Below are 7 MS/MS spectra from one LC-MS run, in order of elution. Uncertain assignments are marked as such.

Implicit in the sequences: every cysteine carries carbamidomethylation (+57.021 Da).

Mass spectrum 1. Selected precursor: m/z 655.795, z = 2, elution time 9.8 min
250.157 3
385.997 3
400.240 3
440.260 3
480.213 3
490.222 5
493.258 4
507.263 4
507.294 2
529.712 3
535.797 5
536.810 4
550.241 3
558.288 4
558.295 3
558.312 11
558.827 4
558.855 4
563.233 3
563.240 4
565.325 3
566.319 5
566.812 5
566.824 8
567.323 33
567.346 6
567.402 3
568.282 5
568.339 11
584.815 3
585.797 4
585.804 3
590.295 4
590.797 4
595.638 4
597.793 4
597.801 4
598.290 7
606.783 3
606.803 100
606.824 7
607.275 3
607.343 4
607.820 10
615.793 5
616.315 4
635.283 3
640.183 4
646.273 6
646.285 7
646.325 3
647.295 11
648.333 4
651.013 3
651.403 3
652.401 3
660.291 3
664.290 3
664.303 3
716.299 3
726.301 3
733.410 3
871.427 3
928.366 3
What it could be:
1. RRS[+79.9663]PS[+79.9663]PPPTR	25%
2. RRS[+79.9663]PSPPPT[+79.9663]R	20%
3. RRSPS[+79.9663]PPPT[+79.9663]R	15%
4. none of these	40%
The fragments leave the site open.
Ions assigned (top candidate): 567.323 is y5 | 480.213 is b3 | 716.299 is y6-18 | 733.410 is y7-98 | 646.285 is b5-98 | 606.803 is parent-98(2+)

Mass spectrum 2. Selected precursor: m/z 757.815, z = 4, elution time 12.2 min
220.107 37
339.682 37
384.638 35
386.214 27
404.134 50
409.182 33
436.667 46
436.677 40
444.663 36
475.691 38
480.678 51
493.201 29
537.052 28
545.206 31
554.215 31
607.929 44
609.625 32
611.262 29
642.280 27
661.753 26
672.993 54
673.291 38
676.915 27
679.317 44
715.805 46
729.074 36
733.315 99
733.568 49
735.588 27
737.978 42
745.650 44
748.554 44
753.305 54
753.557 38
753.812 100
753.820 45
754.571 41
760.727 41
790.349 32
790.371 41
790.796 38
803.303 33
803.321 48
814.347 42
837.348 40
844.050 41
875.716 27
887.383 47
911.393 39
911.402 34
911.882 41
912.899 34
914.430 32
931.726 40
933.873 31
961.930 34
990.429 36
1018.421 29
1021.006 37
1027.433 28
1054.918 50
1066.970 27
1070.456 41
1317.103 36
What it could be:
1. VHS[+79.9663]PSSQSSETDQENEREQS[+79.9663]PEKPR	75%
2. none of these	25%
Ions assigned: 911.393 is y14(2+) | 607.929 is y14(3+) | 961.930 is y15(2+) | 814.347 is y20(3+) | 875.716 is y22(3+) | 404.134 is b3 | 803.303 is b7 | 661.753 is b12(2+) | 436.667 is b8-18(2+) | 480.678 is b9-17(2+) | 545.206 is b10-17(2+) | 733.315 is parent-98(4+) | 753.305 is parent-18(4+) | 753.557 is parent-17(4+) | 733.568 is parent-98(4+) 13C | 753.812 is parent-17(4+) 13C

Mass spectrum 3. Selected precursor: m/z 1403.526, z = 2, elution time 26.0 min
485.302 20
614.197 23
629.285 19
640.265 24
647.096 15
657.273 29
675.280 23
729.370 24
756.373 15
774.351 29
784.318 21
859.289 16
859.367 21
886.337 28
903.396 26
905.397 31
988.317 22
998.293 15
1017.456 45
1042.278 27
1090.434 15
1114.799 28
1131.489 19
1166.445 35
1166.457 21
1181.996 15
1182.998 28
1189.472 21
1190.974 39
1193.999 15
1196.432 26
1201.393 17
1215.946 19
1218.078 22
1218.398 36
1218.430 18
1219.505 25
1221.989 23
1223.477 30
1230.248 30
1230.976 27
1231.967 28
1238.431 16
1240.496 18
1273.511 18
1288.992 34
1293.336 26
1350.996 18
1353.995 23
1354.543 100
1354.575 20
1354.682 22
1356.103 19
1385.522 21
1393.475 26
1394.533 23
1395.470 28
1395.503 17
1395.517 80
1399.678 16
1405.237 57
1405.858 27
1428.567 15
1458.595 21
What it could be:
1. TEDESLVENNDNIDETEGS[+79.9663]EEDDK	85%
2. none of these	15%
Mods: phosphorylation on S19
Intensity explained: 25%
From protein: Isoform 2 of Nuclear autoantigenic sperm protein (NASP, P49321-2)
Position in protein: 123-146
Protein's organism: Homo sapiens
Residues the ladder does not order: T1-D3, S5-L6, D11-D14, E15-T16, E17-K24
Ions assigned: 988.317 is y8 | 1218.398 is y10 | 1166.457 is y20(2+) | 1230.976 is y21(2+) | 675.280 is b6 | 774.351 is b7 | 903.396 is b8 | 1131.489 is b10 | 1201.393 is y10-17 | 1181.996 is y21-98(2+) | 1221.989 is y21-18(2+) | 657.273 is b6-18 | 1354.543 is parent-98(2+) | 1394.533 is parent-18(2+)

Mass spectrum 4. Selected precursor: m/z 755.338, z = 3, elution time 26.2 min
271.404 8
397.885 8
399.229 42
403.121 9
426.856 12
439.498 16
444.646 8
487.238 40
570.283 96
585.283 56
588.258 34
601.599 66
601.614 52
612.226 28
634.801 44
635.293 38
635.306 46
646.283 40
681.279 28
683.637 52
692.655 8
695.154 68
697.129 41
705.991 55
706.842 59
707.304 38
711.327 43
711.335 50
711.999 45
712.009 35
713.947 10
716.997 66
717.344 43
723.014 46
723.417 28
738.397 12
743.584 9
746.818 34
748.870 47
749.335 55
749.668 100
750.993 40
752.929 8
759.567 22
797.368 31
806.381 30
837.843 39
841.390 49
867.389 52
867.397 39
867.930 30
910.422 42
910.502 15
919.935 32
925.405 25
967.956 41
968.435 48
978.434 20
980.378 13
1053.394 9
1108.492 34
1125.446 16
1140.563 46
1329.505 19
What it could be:
1. QS[+79.9663]LSSADNLESDAQGHQVAAR	35%
2. QSLSS[+79.9663]ADNLESDAQGHQVAAR	25%
3. QSLS[+79.9663]SADNLESDAQGHQVAAR	25%
The fragments leave the site open.
From protein: Brefeldin A-inhibited guanine nucleotide-exchange protein 2 (ARFGEF2, Q9Y6D5)
Position in protein: 345-365
Protein's organism: Homo sapiens
Ions assigned (top candidate): 738.397 is y7 | 570.283 is y11(2+) | 634.801 is y12(2+) | 841.390 is y16(2+) | 1125.446 is b10 | 399.229 is y4-17 | 797.368 is y15-17(2+) | 925.405 is b18-98(2+) | 749.335 is parent-18(3+) | 749.668 is parent-17(3+) | 635.306 is y12(2+) 13C

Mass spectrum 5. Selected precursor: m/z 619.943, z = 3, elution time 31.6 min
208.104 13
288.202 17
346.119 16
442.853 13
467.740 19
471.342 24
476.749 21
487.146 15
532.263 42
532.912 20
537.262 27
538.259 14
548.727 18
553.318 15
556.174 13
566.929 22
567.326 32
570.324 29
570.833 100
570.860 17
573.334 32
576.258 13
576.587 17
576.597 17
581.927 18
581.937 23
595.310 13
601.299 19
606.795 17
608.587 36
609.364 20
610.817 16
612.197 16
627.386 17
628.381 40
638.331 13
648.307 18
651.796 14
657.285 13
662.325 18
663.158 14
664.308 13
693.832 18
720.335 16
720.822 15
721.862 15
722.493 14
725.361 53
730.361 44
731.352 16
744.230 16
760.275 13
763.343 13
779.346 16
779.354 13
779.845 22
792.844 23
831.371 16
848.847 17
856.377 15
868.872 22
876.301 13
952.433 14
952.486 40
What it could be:
1. NWTEDMEGGISS[+79.9663]PVKK	85%
2. none of these	15%
Mods: phosphorylation on S12
Intensity explained: 26%
From protein: Nuclear factor 1 C-type (NFIC, P08651)
Position in protein: 312-327
Protein's organism: Homo sapiens
Residues the ladder does not order: T3-E4, M6-E7, G8-I10, S12-K16
Ions assigned: 638.331 is y5 | 725.361 is y6 | 952.486 is y9 | 476.749 is y9(2+) | 606.795 is y11(2+) | 664.308 is y12(2+) | 779.346 is y14(2+) | 581.927 is y15(3+) | 627.386 is y6-98 | 467.740 is y9-18(2+) | 532.263 is y10-18(2+) | 730.361 is y14-98(2+) | 760.275 is b6-17 | 779.845 is y14(2+) 13C

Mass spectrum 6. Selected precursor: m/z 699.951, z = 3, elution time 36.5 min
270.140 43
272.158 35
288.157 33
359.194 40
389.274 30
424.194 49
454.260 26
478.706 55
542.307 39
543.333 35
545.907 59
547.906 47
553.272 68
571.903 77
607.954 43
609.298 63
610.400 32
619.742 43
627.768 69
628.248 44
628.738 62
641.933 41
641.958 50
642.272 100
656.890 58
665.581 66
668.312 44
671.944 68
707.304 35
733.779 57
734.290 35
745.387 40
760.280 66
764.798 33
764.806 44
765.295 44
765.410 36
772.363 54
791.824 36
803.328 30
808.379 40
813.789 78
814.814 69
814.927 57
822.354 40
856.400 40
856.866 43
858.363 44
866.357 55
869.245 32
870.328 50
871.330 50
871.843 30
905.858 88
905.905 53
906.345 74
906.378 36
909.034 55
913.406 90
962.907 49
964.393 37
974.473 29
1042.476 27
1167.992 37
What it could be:
1. SSLALCLDS[+79.9663]DS[+79.9663]EDELKR	90%
Mods: phosphorylation on S9 and phosphorylation on S11
Intensity explained: 25%
From protein: Ubiquitin carboxyl-terminal hydrolase 37 (USP37, Q86T82)
Position in protein: 642-658
Protein's organism: Homo sapiens
Residues the ladder does not order: D8-D10, S11-R17
Ions assigned: 478.706 is y7(2+) | 733.779 is y11(2+) | 813.789 is y12(2+) | 870.328 is y13(2+) | 905.858 is y14(2+) | 641.933 is y15(3+) | 288.157 is b3 | 359.194 is b4 | 745.387 is b7 | 628.248 is y10-98(2+) | 764.806 is y12-98(2+) | 856.866 is y14-98(2+) | 913.406 is y15-98(2+) | 270.140 is b3-18 | 454.260 is b5-18

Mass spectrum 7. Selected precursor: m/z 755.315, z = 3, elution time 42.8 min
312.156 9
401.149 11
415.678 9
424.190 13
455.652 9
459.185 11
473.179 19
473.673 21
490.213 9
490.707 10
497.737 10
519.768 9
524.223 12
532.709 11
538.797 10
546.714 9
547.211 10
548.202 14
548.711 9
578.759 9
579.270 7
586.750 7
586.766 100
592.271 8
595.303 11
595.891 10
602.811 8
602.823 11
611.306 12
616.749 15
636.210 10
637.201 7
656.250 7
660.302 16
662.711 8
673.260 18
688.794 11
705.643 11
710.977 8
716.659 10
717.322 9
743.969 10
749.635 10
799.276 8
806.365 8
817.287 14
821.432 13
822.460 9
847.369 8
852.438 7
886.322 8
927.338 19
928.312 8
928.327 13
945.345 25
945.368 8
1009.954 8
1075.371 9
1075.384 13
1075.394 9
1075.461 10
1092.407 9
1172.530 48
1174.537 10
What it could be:
1. QRS[+79.9663]SDYQFPSS[+79.9663]PFTDTLK	50%
2. QRSS[+79.9663]DYQFPSS[+79.9663]PFTDTLK	30%
3. QRS[+79.9663]SDYQFPS[+79.9663]SPFTDTLK	5%
4. none of these	15%
The fragments leave the site open.
From protein: Protein TASOR (TASOR, Q9UK61)
Position in protein: 969-986
Protein's organism: Homo sapiens
Ions assigned (top candidate): 821.432 is y7 | 1075.461 is y9 | 1172.530 is y10 | 586.766 is y10(2+) | 660.302 is y11(2+) | 817.287 is b6 | 945.345 is b7 | 473.179 is b7(2+) | 1092.407 is b8 | 546.714 is b8(2+) | 611.306 is y11-98(2+) | 636.210 is b5-18 | 637.201 is b5-17 | 799.276 is b6-18 | 847.369 is b7-98 | 927.338 is b7-18 | 928.327 is b7-17 | 424.190 is b7-98(2+) | 1075.384 is b8-17 | 673.260 is b11-98(2+) | 886.322 is b14-17(2+) | 749.635 is parent-17(3+) | 547.211 is b8(2+) 13C

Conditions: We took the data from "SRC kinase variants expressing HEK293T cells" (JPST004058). Derived from Homo sapiens. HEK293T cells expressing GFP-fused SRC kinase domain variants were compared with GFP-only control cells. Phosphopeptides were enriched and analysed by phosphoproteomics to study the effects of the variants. The sample: strain: HEK293T; material: cell lysate; extract: TiO2 phosphopeptide enrichment; genotype: GFP only (control). Cleavage enzyme: trypsin.